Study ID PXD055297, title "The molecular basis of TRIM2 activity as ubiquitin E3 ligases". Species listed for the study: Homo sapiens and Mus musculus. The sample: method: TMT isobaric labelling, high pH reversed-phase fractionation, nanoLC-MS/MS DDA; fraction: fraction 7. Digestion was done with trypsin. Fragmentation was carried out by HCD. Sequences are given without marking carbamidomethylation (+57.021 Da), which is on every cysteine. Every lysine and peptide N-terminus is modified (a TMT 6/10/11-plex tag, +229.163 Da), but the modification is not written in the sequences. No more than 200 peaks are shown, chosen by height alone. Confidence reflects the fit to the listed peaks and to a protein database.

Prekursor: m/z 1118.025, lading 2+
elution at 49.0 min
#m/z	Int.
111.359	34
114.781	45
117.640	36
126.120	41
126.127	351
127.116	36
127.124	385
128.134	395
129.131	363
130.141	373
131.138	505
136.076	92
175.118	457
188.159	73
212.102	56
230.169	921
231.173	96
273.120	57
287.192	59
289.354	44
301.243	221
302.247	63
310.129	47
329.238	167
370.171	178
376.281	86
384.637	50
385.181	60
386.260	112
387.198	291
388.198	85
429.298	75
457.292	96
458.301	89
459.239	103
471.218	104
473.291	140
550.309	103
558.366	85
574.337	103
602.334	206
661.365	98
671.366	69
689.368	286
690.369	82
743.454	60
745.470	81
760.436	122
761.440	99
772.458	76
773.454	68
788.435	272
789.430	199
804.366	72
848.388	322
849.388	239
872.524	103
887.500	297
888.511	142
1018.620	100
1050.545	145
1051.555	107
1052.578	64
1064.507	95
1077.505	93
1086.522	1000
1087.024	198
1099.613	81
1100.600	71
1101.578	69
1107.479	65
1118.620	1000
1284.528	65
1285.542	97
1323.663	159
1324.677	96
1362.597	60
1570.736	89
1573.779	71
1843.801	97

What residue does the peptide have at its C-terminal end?
Arginine [R].

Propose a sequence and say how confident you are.
VGSESVVYTGDYNM[+15.9949]TPDR
Conf.: 99%

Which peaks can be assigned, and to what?
126.120 reporter, 126.127 reporter, 127.124 reporter, 128.134 reporter, 129.131 reporter, 130.141 reporter, 131.138 reporter, 136.076 Y immonium, 175.118 y1, 230.169 cleaved tag, 231.173 cleaved tag iso1, 273.120 y2-NH3, 301.243 a1, 302.247 a1 iso1, 329.238 b1, 370.171 y3-NH3, 386.260 b2, 387.198 y3, 388.198 y3 iso1, 471.218 y4-NH3, 473.291 b3, 574.337 a4, 602.334 b4, 689.368 b5, 690.369 b5 iso1, 760.436 a6, 761.440 a6 iso1, 788.435 b6, 848.388 y7-CH4SO, 849.388 y7-CH4SO iso1, 887.500 b7, 888.511 b7 iso1, 1323.663 b11, 1324.677 b11 iso1